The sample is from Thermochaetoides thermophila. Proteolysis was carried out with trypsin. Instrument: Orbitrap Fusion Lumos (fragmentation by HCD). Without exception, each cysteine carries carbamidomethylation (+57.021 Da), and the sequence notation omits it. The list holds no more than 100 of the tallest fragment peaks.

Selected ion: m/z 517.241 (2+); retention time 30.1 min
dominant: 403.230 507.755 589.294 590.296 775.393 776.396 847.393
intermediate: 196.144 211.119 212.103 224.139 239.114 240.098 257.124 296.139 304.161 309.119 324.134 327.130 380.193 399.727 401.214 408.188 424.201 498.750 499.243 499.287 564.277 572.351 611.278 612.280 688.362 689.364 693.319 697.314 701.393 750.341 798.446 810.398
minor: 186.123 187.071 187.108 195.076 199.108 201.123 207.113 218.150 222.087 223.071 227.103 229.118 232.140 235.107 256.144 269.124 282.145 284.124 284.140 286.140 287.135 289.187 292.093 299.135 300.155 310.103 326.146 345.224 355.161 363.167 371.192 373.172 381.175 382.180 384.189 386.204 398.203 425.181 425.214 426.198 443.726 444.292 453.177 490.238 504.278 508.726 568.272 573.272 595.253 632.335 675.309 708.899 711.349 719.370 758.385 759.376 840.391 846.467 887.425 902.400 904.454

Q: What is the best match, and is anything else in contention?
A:
1. WPGEYPER (confidence 0.99)

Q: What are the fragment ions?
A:
* 256.144 = a2
* 284.140 = b2
* 287.135 = y2-NH3
* 304.161 = y2
* 384.189 = y3-NH3
* 401.214 = y3
* 424.201 = y7(2+)
* 508.726 = prec-NH3(2+)
* 564.277 = y4
* 675.309 = y5-H2O
* 693.319 = y5
* 750.341 = y6
* 847.393 = y7

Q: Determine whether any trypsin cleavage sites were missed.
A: No, none.